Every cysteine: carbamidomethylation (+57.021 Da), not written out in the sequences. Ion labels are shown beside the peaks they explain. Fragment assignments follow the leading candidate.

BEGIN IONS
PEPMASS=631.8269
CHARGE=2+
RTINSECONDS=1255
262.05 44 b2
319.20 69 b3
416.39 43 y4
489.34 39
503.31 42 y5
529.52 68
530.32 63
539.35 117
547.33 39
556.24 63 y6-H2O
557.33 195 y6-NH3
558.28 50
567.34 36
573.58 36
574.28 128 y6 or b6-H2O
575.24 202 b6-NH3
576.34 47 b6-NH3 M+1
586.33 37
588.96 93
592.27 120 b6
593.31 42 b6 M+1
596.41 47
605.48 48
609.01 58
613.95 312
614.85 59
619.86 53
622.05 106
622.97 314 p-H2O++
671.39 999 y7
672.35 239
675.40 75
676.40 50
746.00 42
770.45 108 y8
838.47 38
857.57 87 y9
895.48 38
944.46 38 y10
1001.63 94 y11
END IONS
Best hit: FNGSSVPASAIGR
Match confidence: 99%
Theoretical neutral mass: 1261.6415 Da | Explained intensity: 60% | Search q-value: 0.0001 | Organism: Trypanosoma brucei

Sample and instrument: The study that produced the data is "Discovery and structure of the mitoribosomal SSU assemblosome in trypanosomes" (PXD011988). Organism: Trypanosoma brucei brucei TREU927. Conditions of this sample: strain: TREU927; material: affinity-purified mitoribosomal small subunit assembly intermediate. Digestion protease: trypsin. Instrument for these spectra: LTQ Orbitrap Elite. The fragment scans are low resolution (about ±0.5 m/z).